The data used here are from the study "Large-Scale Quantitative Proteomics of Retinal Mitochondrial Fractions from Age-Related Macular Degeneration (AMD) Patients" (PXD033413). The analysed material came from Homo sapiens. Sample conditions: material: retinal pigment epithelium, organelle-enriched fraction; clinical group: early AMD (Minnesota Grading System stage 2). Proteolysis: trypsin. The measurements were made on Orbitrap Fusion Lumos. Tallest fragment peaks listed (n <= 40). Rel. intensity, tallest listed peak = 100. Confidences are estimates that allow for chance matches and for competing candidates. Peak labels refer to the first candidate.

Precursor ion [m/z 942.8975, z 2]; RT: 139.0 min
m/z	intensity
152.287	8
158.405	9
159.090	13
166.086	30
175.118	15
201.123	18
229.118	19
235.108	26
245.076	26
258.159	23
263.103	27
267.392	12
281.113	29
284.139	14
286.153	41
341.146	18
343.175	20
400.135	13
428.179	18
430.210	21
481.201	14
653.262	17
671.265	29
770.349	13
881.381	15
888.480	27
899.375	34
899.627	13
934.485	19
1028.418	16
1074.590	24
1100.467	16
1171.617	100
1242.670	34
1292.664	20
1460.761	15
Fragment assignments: {"159.090": "immonium W", "166.086": "y1", "258.159": "a2", "263.103": "y2-18", "281.113": "y2", "286.153": "b2", "341.146": "PGGE internal", "343.175": "b3", "428.179": "y3", "430.210": "b4", "770.349": "b8", "1100.467": "b12"}
ID: VWGSPGGEGTGDLDEFDF
Est. probability: 90%
Formula: C84H113N19O31 | Explained intensity: 33% | Protein match: Protein OS-9 (OS9, Q13438) | Observed mass: 1883.780 Da | Residues the ladder does not order: V1-W2, P5-E8, G9-D12, L13-E15